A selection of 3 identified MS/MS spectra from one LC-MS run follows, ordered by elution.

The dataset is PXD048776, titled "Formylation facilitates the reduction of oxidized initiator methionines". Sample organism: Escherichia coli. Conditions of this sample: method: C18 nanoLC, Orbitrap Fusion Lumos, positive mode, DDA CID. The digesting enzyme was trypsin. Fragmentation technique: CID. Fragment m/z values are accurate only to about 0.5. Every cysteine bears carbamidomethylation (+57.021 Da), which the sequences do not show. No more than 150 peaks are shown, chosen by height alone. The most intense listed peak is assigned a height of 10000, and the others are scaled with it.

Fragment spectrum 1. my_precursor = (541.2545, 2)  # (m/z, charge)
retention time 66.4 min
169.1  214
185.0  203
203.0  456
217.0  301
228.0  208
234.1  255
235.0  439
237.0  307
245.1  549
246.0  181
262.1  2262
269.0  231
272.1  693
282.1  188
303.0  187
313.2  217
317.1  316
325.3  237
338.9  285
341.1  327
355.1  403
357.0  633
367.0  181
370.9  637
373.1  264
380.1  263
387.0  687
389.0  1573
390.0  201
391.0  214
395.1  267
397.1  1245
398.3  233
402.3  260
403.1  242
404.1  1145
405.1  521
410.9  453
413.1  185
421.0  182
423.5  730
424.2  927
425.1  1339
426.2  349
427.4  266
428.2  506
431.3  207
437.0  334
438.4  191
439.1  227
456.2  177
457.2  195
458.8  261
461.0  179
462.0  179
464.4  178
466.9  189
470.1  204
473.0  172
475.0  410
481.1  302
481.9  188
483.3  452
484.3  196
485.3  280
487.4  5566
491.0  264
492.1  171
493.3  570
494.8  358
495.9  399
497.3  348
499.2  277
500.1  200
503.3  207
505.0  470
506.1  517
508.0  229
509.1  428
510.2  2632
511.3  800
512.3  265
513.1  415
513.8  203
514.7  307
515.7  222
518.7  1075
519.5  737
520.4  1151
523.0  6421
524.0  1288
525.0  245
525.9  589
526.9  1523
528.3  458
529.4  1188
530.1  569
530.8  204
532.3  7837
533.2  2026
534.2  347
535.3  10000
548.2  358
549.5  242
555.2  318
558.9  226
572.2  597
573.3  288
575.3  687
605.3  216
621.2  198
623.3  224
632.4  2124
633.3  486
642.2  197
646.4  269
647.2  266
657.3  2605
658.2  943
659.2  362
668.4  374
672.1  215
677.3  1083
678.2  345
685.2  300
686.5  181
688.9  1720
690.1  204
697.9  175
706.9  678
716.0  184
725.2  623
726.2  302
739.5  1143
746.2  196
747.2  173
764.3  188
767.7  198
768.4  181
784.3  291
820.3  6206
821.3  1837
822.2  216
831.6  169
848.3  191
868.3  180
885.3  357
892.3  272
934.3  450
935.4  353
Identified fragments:
  510.2 y4
  657.3 y5 +F
  820.3 y6 +Y
  262.1 b2 +FN
  425.1 b3 +Y
  572.2 b4 +F
  685.2 b5 +I
  217.0 y2-NH3
  380.1 y3-NH3
  245.1 b2-NH3
  555.2 b4-NH3
  397.1 y3 or a3
  532.3 precursor-H2O++
  426.2 b3 13C
  511.3 y4 13C
  573.3 b4 13C
  658.2 y5 13C
  821.3 y6 13C
What it could be:
1. FNYFIM[+31.9898]SK (90%)
Modified residues: dioxidation on M6; Explained intensity: 29%; From protein: Phosphoribosylaminoimidazole-succinocarboxamide synthase (purC, P0A7D9); Residues the ladder does not order: F1-N2, M6-K8

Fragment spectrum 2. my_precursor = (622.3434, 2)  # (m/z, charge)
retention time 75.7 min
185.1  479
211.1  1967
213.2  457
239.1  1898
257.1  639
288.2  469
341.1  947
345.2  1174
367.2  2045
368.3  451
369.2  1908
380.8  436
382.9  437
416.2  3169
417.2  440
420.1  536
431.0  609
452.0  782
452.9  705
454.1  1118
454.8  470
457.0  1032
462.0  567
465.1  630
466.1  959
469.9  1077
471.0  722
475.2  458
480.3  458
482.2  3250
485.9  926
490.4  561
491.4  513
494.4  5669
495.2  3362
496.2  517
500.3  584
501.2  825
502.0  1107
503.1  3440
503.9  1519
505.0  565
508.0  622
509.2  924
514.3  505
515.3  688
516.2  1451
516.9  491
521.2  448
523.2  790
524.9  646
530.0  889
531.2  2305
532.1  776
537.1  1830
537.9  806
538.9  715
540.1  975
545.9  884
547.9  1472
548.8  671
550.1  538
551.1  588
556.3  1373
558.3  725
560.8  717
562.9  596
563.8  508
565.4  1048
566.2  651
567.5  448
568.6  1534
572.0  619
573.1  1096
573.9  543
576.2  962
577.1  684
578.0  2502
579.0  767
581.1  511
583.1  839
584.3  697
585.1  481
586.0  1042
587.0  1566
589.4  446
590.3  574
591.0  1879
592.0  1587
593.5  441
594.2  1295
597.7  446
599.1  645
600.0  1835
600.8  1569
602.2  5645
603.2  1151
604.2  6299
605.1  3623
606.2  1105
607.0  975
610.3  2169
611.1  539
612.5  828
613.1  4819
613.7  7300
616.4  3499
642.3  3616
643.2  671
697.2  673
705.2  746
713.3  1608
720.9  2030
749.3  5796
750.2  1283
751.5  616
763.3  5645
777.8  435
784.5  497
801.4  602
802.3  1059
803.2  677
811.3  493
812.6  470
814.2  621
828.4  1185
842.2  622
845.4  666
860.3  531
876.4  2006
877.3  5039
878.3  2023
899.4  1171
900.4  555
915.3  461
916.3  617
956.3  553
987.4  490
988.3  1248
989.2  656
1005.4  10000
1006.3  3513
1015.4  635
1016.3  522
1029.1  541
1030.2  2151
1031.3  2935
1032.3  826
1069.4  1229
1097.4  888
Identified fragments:
  288.2 y2 +IR
  345.2 y3 +G
  416.2 y4 +A
  531.2 y5 +D
  602.2 y6 +A
  749.3 y7 +F
  877.3 y8 +Q
  1005.4 y9 +Q
  503.1 y9++
  239.1 b2 +[+26.0157]-LV
  367.2 b3 +Q
  642.3 b5 +QF
  713.3 b6 +A
  828.4 b7 +D
  899.4 b8 +A
  956.3 b9 +G
  1069.4 b10 +I
  987.4 y9-H2O
  988.3 y9-NH3
  811.3 b7-NH3
  211.1 a2
  613.1 precursor-H2O++
  368.3 b3 13C
  417.2 y4 13C
  532.1 y5 13C
  603.2 y6 13C
  643.2 b5 13C
  750.2 y7 13C
  878.3 y8 13C
  900.4 b8 13C
  989.2 y9-NH3 13C
  1006.3 y9 13C
What it could be:
1. [+26.0157]-LVQQFADAGIR (85%)
2. another sequence or form (15%)
Modified residues: an acetaldehyde adduct on the N-terminus; Explained intensity: 34%; From protein: Translation initiation factor IF-2 (infB, P0A706); Residues the ladder does not order: L1-V2

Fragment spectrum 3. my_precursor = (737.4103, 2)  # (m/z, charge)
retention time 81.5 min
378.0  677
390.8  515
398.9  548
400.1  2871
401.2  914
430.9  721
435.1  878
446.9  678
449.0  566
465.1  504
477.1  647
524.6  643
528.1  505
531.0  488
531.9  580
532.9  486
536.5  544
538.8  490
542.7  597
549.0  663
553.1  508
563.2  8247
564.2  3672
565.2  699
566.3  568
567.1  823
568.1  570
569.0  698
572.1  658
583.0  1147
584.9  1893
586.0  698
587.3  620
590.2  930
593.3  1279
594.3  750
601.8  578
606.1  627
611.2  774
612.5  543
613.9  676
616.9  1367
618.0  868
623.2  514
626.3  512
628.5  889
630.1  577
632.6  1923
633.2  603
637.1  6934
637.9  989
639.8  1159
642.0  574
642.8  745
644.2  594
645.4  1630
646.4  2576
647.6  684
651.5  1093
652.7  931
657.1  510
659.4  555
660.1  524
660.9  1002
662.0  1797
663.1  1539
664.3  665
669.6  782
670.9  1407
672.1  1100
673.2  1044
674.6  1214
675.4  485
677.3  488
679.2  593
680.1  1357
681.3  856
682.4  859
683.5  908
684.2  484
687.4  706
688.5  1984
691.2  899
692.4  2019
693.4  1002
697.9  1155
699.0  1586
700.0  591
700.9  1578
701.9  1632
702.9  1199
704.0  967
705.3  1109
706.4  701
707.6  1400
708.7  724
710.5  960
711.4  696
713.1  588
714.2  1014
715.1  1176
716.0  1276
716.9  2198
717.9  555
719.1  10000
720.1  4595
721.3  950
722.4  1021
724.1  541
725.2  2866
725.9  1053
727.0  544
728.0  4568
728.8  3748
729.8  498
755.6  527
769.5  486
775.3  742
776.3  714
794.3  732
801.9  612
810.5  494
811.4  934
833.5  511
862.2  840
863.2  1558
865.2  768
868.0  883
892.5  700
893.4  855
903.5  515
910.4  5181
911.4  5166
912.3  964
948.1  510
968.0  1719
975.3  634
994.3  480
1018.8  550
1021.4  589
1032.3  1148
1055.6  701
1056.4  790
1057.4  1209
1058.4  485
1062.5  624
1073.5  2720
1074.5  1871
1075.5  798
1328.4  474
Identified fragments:
  400.1 y3 +PQR
  563.2 y4 +Y
  775.3 y6 +LV
  862.2 y7 +S
  1062.5 y9 +SL
  637.1 y11++ +PL
  611.2 b6
  811.4 b8 +SL
  910.4 b9 +V
  1073.5 b10 +Y
  593.3 b6-H2O
  728.0 precursor-H2O++
  401.2 y3 13C
  564.2 y4 13C
  1074.5 b10 13C
What it could be:
1. AEPLSLSLVYPQR via the M+1 peak (99%)
Modified residues: none; Explained intensity: 23%; From protein: Uncharacterized HTH-type transcriptional regulator YhjC (yhjC, P37641); Residues the ladder does not order: A1-E2, P3-L4, S5-L6, P11-R13